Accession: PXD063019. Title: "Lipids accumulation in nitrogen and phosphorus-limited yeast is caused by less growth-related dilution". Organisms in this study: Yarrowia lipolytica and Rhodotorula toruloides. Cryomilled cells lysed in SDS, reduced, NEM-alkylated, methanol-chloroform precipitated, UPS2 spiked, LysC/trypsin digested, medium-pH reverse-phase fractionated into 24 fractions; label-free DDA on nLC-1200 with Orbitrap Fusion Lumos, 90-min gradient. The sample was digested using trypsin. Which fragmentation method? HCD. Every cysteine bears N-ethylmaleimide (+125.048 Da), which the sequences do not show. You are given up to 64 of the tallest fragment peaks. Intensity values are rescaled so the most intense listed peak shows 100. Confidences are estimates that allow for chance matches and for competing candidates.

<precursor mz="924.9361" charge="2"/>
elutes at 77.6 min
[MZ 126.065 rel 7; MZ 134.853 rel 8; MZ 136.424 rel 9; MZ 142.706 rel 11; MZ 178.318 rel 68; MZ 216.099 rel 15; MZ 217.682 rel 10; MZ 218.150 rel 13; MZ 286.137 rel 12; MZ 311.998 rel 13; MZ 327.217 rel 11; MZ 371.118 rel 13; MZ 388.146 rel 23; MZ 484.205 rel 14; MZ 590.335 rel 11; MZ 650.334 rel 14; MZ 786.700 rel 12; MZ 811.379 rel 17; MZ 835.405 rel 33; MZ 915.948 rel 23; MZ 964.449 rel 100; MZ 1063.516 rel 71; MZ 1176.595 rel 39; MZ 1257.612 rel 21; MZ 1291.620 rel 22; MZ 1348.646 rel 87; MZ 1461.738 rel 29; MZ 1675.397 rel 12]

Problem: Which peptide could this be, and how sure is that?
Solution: TNGDLGDLVESEMQAAAK (99%)

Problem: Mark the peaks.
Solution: 216.099 (b2), 218.150 (y2), 371.118 (b4-17), 388.146 (b4), 484.205 (b5-17), 835.405 (y8), 915.948 (precursor-18^2), 964.449 (y9), 1063.516 (y10), 1176.595 (y11), 1291.620 (y12), 1348.646 (y13), 1461.738 (y14)

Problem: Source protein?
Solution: RHTO0S08e01244g1_1 (RHTO0S_08e01244g, A0A061B6H3, Rhodotorula toruloides), residues 838 to 855; it is shared, with other genes numbering 1.